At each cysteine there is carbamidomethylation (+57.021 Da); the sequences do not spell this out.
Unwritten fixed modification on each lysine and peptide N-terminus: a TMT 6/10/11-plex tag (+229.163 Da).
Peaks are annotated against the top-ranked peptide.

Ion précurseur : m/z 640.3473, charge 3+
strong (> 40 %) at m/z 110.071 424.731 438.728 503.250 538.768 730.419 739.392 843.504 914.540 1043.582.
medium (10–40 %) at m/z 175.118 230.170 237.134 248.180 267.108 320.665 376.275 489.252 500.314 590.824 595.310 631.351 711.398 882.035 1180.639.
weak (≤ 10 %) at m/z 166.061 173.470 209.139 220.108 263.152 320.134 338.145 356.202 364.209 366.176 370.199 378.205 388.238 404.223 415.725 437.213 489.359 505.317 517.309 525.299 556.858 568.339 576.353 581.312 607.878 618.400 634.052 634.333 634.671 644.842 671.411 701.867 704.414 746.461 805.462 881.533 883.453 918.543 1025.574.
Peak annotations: 110.071 -> imm H, 175.118 -> y1, 209.139 -> int VH-CO, 230.170 -> cleaved tag, 237.134 -> int VH, 263.152 -> b3^2, 267.108 -> int HE, 320.134 -> int HEA-H2O, 320.665 -> b4^2, 338.145 -> int HEA, 366.176 -> int VHE, 370.199 -> b5^2, 388.238 -> b2, 404.223 -> y3, 437.213 -> int VHEA, 438.728 -> b6^2, 503.250 -> b7^2, 517.309 -> y4, 525.299 -> b3, 538.768 -> b8^2, 590.824 -> y10^2, 595.310 -> b9^2, 631.351 -> y5, 634.671 -> precursor-NH3^3, 644.842 -> b10^2, 701.867 -> b11^2, 711.398 -> a5, 730.419 -> y6, 739.392 -> b5, 843.504 -> y7, 914.540 -> y8, 1025.574 -> y9-H2O, 1043.582 -> y9, 1180.639 -> y10
Peptide: GTHDVHEAIVNLTQR 99%
Mods: only the fixed ones; Chemical formula: C79[13C]4H136N25[15N]O26; Mass error: -1.2 ppm; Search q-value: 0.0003; Source protein: Amine oxidase (CTHT_0016800, G0S2D0); Position in protein: 97-111; Residues whose order the peaks leave open: G1-T2, T13-Q14

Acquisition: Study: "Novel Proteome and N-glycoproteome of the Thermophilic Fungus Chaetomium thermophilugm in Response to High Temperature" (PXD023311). The biological material was derived from Thermochaetoides thermophila. Sample conditions: strain: CGMCC 3.17990; material: mycelium; medium: CCM medium; time: 3 days growth; temperature: 30, 50 and 55 °C mixed in one TMT set; fraction: 7. Proteins were digested with trypsin. Run on Q Exactive Plus, fragmented with HCD.